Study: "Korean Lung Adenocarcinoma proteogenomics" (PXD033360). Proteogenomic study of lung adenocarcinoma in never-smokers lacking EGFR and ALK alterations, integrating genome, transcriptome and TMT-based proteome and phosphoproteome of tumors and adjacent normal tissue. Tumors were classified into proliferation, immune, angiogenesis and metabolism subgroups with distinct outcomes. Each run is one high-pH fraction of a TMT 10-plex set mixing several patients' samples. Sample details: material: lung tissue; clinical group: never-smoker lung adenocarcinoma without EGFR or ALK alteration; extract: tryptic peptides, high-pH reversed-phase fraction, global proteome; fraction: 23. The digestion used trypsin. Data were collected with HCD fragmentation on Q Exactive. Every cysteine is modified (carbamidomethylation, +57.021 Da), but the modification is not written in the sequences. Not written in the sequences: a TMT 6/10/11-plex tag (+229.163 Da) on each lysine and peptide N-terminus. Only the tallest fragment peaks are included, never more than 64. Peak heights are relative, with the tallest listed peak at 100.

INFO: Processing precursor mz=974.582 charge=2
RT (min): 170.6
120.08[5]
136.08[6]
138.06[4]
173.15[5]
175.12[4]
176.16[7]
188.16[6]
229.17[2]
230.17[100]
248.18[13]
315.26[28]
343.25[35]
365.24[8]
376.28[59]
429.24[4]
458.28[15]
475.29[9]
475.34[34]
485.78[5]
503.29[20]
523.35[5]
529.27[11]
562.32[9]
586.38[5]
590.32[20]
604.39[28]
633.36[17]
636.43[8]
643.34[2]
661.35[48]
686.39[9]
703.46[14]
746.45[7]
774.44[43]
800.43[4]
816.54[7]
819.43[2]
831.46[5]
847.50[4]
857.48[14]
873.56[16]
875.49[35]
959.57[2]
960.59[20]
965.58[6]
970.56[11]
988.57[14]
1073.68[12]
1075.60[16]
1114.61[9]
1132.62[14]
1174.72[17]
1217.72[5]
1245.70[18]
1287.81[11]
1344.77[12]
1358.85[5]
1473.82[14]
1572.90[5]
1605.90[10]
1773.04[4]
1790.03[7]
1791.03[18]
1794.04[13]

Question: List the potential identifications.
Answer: LCSALTLSGLVEVK
Probability: 0.99

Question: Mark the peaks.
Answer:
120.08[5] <none>
136.08[6] <none>
138.06[4] <none>
173.15[5] <none>
175.12[4] <none>
176.16[7] <none>
188.16[6] <none>
229.17[2] <none>
230.17[100] <intact tag>
248.18[13] <none>
315.26[28] <a1>
343.25[35] <b1>
365.24[8] <none>
376.28[59] <y1>
429.24[4] <none>
458.28[15] <none>
475.29[9] <a2>
475.34[34] <y2>
485.78[5] <none>
503.29[20] <b2>
523.35[5] <none>
529.27[11] <none>
562.32[9] <a3>
586.38[5] <y3-H2O>
590.32[20] <b3>
604.39[28] <y3>
633.36[17] <a4>
636.43[8] <none>
643.34[2] <b4-H2O>
661.35[48] <b4>
686.39[9] <none>
703.46[14] <y4>
746.45[7] <a5>
774.44[43] <b5>
800.43[4] <none>
816.54[7] <y5>
819.43[2] <none>
831.46[5] <none>
847.50[4] <a6>
857.48[14] <b6-H2O>
873.56[16] <y6>
875.49[35] <b6>
959.57[2] <none>
960.59[20] <y7>
965.58[6] <p-H2O²⁺>
970.56[11] <b7-H2O>
988.57[14] <b7>
1073.68[12] <y8>
1075.60[16] <b8>
1114.61[9] <b9-H2O>
1132.62[14] <b9>
1174.72[17] <y9>
1217.72[5] <a10>
1245.70[18] <b10>
1287.81[11] <y10>
1344.77[12] <b11>
1358.85[5] <y11>
1473.82[14] <b12>
1572.90[5] <b13>
1605.90[10] <y13>
1773.04[4] <none>
1790.03[7] <none>
1791.03[18] <none>
1794.04[13] <none>